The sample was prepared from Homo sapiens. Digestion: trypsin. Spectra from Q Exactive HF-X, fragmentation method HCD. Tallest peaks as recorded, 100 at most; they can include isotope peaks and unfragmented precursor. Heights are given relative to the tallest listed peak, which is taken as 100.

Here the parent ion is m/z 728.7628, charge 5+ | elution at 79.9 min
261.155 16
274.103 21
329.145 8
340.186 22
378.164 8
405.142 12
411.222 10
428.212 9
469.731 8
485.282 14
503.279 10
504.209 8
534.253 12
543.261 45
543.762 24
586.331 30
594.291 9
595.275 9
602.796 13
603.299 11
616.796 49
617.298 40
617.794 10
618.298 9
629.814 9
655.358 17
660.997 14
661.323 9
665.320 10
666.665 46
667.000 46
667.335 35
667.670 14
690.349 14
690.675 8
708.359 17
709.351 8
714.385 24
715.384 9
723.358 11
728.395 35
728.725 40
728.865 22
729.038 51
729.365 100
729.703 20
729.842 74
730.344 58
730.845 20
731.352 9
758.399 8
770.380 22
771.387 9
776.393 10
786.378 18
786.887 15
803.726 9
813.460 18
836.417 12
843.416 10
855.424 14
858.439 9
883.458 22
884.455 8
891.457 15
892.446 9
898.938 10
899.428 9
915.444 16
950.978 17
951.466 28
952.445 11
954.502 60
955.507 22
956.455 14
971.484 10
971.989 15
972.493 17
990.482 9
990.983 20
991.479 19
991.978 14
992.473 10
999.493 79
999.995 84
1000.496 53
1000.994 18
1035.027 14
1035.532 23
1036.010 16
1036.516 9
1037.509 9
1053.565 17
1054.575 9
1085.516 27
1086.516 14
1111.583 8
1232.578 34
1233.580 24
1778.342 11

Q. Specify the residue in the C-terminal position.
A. K, lysine.

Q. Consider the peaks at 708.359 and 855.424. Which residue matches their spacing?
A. A difference of 147.065 is observed; it matches phenylalanine (F), residue mass 147.068.

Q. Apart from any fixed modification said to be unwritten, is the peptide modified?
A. Nope.

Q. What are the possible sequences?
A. DRHWLFTEFPELAPSQNQNHLKDWFLENK - 0.99

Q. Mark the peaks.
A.
  261.155 y2
  503.279 y4
  836.417 y6
  951.466 y7
  843.416 y13++
  950.978 y15++
  999.493 y16++
  666.665 y16+++
  1035.027 y17++
  690.349 y17+++
  595.275 b4
  708.359 b5
  855.424 b6
  428.212 b6++
  956.455 b7
  1085.516 b8
  543.261 b8++
  1232.578 b9
  616.796 b9++
  665.320 b10++
  786.378 b12++
  898.938 y14-NH3++
  990.482 y16-H2O++
  990.983 y16-NH3++
  469.731 b7-H2O++
  534.253 b8-H2O++
  340.186 int PEL
  378.164 int FTE
  411.222 int PELA
  543.762 b8++ isotope
  617.298 b9++ isotope
  617.794 b9++ 2nd isotope
  618.298 b9++ 3rd isotope
  667.000 y16+++ isotope
  667.335 y16+++ 2nd isotope
  667.670 y16+++ 3rd isotope
  786.887 b12++ isotope
  991.479 y16-NH3++ isotope
  991.978 y16-NH3++ 2nd isotope
  992.473 y16-NH3++ 3rd isotope
  999.995 y16++ isotope
  1000.496 y16++ 2nd isotope
  1000.994 y16++ 3rd isotope
  1035.532 y17++ isotope
  1086.516 b8 isotope
  1233.580 b9 isotope

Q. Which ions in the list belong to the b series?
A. b4, b5, b6, b7, b8, b9, b10 and b12.

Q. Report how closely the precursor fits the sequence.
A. Theory gives m/z 728.7612; the error is then +2.2 ppm.

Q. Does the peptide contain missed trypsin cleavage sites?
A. 2; cleavage was missed after R2 and K22.